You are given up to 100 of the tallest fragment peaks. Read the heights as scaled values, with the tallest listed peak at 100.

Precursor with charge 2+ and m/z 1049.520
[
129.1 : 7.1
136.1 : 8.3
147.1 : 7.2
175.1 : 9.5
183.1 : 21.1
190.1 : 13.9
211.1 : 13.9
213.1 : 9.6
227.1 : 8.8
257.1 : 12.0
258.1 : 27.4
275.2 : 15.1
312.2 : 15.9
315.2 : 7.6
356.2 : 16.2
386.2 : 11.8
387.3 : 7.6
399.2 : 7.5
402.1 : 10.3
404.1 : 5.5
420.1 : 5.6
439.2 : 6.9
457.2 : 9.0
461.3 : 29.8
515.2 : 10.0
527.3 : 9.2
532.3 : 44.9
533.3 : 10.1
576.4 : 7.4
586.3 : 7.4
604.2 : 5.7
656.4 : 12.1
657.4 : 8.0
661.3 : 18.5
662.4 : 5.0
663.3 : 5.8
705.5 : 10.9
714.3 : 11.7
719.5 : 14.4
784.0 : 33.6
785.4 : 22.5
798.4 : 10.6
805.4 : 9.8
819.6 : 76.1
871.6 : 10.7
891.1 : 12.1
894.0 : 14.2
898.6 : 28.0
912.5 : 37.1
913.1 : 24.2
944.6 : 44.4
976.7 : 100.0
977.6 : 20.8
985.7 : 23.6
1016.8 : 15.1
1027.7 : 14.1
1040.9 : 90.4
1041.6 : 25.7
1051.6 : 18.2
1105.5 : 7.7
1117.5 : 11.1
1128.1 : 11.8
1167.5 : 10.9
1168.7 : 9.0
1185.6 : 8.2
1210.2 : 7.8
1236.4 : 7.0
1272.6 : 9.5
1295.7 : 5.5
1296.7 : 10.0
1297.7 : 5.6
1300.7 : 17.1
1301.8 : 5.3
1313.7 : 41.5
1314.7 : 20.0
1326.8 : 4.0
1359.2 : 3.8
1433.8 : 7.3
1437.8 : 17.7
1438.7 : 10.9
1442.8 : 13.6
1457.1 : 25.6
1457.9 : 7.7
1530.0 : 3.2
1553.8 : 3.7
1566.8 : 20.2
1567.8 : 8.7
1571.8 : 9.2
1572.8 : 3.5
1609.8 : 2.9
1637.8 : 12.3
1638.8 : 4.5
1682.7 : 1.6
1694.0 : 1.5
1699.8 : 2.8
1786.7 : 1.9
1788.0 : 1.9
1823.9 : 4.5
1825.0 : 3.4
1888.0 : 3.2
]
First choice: PITSQEEPVRYHEAWQK [99%]
Modifications: none
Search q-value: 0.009
From protein: CTP synthase 1 (CTPS1, P17812)
Peptide ends: one end was not made by the enzyme
Order not fixed by the main ion series: P1-I2, P8-V9, R10-Y11
Fragment matches:
976.7  b16^2
1040.9  parent-H2O^2
819.6  b14^2
532.3  y4
944.6  y15^2
1313.7  y10
912.5  b15^2
784.0  b13^2
461.3  y3
785.4  b7
183.1  a2
1566.8  b13
1314.7  y10 13C
661.3  y5
1437.8  b12
1300.7  b11
312.2  b3
275.2  y2
719.5  b12^2
894.0  y14^2
211.1  b2
1442.8  y11
1637.8  b14
656.4  b6
257.1  y2-H2O
1117.5  y8
1438.7  b12 13C
798.4  y6
533.3  y4 13C
515.2  y4-NH3
1296.7  y10-NH3
1272.6  a11
527.3  b5
1571.8  y12
1567.8  b13 13C
136.1  imm. Y
399.2  b4
147.1  y1
129.1  y1-H2O
1297.7  y10-NH3 13C
1295.7  y10-H2O
1301.8  b11 13C
662.4  y5 13C
1823.9  b15
1638.8  b14 13C
1553.8  y12-H2O
1572.8  y12 13C
1825.0  b15 13C
1888.0  y15
1609.8  a14
1699.8  y13
1682.7  y13-NH3

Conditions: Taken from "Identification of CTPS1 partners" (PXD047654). The sample originates from Homo sapiens. Sample details: strain: HEK293T; material: cells; extract: GFP-Trap immunoprecipitate, on-bead tryptic digest. Protein digestion was performed with trypsin. Fragmentation by HCD; spectra measured on Orbitrap Fusion. The fragment scans are low resolution (about ±0.5 m/z).